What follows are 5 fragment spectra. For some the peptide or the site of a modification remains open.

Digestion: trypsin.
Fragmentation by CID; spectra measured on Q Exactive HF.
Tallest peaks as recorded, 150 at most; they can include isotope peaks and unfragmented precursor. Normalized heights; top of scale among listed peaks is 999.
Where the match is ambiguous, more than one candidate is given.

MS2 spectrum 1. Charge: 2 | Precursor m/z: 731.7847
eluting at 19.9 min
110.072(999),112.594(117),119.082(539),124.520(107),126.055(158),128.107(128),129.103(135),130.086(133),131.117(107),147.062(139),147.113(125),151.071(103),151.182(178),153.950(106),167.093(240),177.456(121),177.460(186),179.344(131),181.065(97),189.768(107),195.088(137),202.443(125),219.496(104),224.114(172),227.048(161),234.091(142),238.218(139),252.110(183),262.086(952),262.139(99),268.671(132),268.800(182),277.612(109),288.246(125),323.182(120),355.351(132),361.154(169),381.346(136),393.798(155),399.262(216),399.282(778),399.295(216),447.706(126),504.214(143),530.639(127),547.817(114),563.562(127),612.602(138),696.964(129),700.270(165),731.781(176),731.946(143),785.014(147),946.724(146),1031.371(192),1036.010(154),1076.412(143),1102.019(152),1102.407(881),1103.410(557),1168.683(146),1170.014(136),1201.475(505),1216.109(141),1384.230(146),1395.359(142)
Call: TC(cam)VADESAANC(cam)DK and a sodium ion in place of a proton (+21.982 Da), position not fixed by the fragments (possible, 40%)
Explained peaks:
mz,ion
129.103,y1-H2O
130.086,y1-NH3
147.113,y1
234.091,a2
262.086,b2
361.154,b3
700.270,y6
731.781,precursor^2
1031.371,y9
1102.407,y10
1103.410,y10 13C
1201.475,y11

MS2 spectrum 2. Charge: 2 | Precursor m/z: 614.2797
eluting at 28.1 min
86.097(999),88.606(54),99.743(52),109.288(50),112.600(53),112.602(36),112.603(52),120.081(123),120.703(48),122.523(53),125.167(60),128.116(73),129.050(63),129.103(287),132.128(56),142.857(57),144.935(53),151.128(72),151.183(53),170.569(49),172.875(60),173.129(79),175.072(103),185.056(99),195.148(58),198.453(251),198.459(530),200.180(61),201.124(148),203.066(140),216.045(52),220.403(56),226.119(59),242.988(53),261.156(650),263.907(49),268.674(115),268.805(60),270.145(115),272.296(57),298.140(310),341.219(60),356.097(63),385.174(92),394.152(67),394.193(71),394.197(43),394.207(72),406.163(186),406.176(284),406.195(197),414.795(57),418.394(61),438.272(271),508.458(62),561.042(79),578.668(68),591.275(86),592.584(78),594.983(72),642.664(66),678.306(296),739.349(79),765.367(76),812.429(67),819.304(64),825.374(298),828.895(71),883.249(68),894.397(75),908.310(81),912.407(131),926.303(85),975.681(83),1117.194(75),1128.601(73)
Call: DSLSFSNTN(deam)NK (likely, 80%); or DSLSFSN(deam)TNNK (unlikely, 10%)
The fragments leave the site open.
Explained peaks (top candidate):
mz,ion
86.097,L/I immonium
120.081,F immonium
129.103,y1-H2O
175.072,a2
185.056,b2-H2O
203.066,b2
261.156,y2
298.140,b3-H2O
385.174,b4-H2O
591.275,y5
678.306,y6
825.374,y7
894.397,y8-H2O
912.407,y8

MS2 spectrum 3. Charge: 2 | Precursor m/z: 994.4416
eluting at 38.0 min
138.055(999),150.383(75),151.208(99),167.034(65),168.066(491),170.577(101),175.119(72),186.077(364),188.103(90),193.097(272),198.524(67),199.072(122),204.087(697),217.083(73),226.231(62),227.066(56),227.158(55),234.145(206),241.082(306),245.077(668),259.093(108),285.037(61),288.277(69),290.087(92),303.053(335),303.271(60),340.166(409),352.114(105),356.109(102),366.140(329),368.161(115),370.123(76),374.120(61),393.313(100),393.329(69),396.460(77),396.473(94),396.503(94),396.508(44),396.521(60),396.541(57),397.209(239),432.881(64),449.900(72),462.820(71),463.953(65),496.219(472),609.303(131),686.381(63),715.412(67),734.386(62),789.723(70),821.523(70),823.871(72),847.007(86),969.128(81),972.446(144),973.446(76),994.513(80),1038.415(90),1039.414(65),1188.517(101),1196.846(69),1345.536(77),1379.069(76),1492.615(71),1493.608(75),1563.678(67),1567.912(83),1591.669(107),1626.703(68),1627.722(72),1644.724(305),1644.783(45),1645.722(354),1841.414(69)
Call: NTQPIMDTDGSYFVYSK, carrying a sodium ion in place of a proton (+21.982 Da) at an undetermined site (possible, 40%)
Explained peaks:
mz,ion
188.103,a2
199.072,b2-NH3
234.145,y2
397.209,y3
1038.415,b9
1039.414,b9 13C
1188.517,y10
1345.536,b12
1492.615,b13
1493.608,b13 13C
1563.678,a14
1591.669,b14
1626.703,y14-H2O
1644.724,y14
1645.722,y14 13C

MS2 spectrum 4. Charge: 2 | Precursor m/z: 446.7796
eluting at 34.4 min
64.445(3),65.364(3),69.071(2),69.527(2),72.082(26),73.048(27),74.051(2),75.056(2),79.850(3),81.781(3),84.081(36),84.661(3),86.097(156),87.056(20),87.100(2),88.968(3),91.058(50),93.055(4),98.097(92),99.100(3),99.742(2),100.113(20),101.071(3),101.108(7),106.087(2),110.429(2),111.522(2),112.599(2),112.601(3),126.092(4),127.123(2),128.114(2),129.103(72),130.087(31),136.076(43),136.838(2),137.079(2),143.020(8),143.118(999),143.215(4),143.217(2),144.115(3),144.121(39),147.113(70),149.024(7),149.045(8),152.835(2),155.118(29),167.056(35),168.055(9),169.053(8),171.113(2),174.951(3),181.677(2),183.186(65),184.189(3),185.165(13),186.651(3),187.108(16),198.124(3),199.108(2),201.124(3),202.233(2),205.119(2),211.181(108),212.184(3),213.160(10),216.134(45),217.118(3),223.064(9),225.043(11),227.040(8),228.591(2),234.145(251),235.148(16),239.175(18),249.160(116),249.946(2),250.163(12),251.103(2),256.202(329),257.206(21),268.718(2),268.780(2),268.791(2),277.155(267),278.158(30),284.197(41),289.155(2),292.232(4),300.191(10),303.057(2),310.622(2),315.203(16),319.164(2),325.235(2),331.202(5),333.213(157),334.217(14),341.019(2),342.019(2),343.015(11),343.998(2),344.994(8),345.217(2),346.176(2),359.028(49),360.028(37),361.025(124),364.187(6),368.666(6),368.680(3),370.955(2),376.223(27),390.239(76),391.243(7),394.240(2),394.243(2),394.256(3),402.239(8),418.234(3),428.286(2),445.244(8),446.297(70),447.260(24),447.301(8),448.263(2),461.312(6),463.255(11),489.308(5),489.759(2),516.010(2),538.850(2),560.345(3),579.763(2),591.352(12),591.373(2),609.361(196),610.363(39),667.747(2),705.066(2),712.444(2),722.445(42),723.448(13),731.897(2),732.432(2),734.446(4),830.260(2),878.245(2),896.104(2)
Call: (cam)-LIYLVSK (likely, 70%)
Explained peaks:
mz,ion
72.082,V immonium
84.081,K-NH3 immonium
86.097,L/I immonium
87.100,L/I immonium 13C
101.108,K immonium
129.103,y1-H2O
130.087,y1-NH3
136.076,Y immonium
137.079,Y immonium 13C
143.118,a1
147.113,y1
171.113,b1
185.165,int LV-CO
187.108,int VS
213.160,int LV
216.134,y2-H2O
217.118,y2-NH3
234.145,y2
235.148,y2 13C
249.160,int IY-CO
250.163,int IY-CO 13C
256.202,a2
257.206,a2 13C
277.155,int IY
278.158,int IY 13C
284.197,b2
300.191,int LVS
315.203,y3-H2O
333.213,y3
334.217,y3 13C
376.223,int YLV
390.239,int IYL
391.243,int IYL 13C
428.286,y4-H2O
463.255,int YLVS
489.308,int IYLV
560.345,b4
591.352,y5-H2O
609.361,y5
610.363,y5 13C
722.445,y6
723.448,y6 13C

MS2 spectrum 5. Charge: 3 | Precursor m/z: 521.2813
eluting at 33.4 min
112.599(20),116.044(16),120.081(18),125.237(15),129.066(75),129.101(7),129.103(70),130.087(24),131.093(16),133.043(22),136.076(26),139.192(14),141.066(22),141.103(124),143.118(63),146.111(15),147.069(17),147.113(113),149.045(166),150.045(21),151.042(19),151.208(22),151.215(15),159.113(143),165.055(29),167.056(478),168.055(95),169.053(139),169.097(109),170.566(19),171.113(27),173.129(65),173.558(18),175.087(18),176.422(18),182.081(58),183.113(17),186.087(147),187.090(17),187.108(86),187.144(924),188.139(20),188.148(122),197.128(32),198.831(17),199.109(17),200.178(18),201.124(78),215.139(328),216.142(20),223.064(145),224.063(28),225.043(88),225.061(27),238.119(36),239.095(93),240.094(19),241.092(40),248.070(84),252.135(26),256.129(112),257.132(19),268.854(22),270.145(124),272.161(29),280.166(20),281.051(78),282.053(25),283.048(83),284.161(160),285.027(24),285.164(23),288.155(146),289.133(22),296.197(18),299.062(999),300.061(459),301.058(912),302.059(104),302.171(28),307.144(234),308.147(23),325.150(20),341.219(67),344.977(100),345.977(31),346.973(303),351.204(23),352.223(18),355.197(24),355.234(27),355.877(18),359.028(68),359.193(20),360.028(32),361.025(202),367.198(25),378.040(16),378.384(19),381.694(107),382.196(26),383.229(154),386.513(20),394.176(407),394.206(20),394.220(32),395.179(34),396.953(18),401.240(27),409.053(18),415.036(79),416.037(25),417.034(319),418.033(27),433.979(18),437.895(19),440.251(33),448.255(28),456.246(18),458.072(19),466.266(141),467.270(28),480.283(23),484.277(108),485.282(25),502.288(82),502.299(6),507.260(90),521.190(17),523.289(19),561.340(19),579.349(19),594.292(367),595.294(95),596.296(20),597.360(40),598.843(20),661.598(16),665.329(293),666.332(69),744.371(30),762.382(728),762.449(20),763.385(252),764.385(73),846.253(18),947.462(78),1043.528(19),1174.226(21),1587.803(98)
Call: TLSVTIGQPASISC(cam)K (confident, 99%)
Modified residues: carbamidomethylation on C14
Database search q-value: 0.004
Explained peaks:
mz,ion
129.103,y1-H2O
130.087,y1-NH3
133.043,C(cam) immonium
147.113,y1
187.144,a2
188.148,a2 13C
197.128,b2-H2O
215.139,b2
216.142,b2 13C
238.119,int PAS-H2O
256.129,int PAS
257.132,int PAS 13C
270.145,int SVT-H2O
272.161,int TIG
284.161,b3-H2O
285.164,b3-H2O 13C
288.155,int SVT
289.133,y5-NH3^2
302.171,b3
307.144,y2
308.147,y2 13C
359.193,int ASIS
381.694,y7^2
382.196,y7^2 13C
383.229,b4-H2O
394.176,y3
395.179,y3 13C
401.240,b4
456.246,int PASIS
484.277,b5-H2O
485.282,b5-H2O 13C
502.288,b5
507.260,y4
594.292,y5
595.294,y5 13C
596.296,y5 13C2
597.360,b6-H2O
665.329,y6
666.332,y6 13C
744.371,y7-H2O
762.382,y7
763.385,y7 13C
764.385,y7 13C2
947.462,y9
1043.528,y10-NH3